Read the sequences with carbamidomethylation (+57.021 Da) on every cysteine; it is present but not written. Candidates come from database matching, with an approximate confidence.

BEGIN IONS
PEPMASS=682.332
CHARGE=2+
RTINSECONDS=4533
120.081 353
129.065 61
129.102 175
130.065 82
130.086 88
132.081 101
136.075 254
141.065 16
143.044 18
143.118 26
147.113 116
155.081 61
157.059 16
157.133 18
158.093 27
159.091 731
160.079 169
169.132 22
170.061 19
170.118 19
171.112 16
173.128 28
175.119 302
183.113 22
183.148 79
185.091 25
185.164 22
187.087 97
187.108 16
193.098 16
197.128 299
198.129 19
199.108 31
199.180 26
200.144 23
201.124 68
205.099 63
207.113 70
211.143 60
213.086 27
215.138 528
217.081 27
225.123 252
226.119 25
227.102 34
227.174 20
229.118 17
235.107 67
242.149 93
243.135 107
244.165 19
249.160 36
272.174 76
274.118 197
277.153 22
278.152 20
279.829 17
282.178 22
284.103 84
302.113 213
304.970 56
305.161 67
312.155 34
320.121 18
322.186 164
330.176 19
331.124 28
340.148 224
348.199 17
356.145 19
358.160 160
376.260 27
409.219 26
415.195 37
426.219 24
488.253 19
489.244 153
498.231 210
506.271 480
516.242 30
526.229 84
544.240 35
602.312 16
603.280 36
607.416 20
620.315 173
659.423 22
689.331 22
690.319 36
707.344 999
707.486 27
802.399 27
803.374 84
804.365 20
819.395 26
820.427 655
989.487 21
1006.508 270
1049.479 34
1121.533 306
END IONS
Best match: ELDWLSNPSFR, very high
Molecular formula: C62H90N16O19 | Monoisotopic mass: 1362.6568 Da | Matched intensity: 68% | Protein's organism: Mus musculus | Measured neutral mass: 1362.649 Da
Labelled peaks: 120.081 -> immonium F, 158.093 -> y1-17, 159.091 -> immonium W, 173.128 -> LS-28 internal, 175.119 -> y1, 183.113 -> LS-18 internal, 185.091 -> PS internal, 201.124 -> LS internal, 207.113 -> SF-28 internal, 215.138 -> a2, 225.123 -> b2-18, 229.118 -> LD internal, 235.107 -> SF internal, 243.135 -> b2, 274.118 -> DW-28 internal, 302.113 -> DW internal, 305.161 -> y2-17, 322.186 -> y2, 340.148 -> b3-18, 358.160 -> b3, 409.219 -> y3, 415.195 -> LDW internal, 489.244 -> y4-17, 506.271 -> y4, 516.242 -> a4, 526.229 -> b4-18, 544.240 -> b4, 620.315 -> y5, 689.331 -> y6-18, 690.319 -> y6-17, 707.344 -> y6, 820.427 -> y7, 989.487 -> y8-17, 1006.508 -> y8, 1121.533 -> y9

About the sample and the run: The sample is from Mus musculus. The sample: material: male germ cells; fraction: fraction 3. Digestion of the proteins employed trypsin. MS2 spectra: HCD, acquired on Q Exactive HF.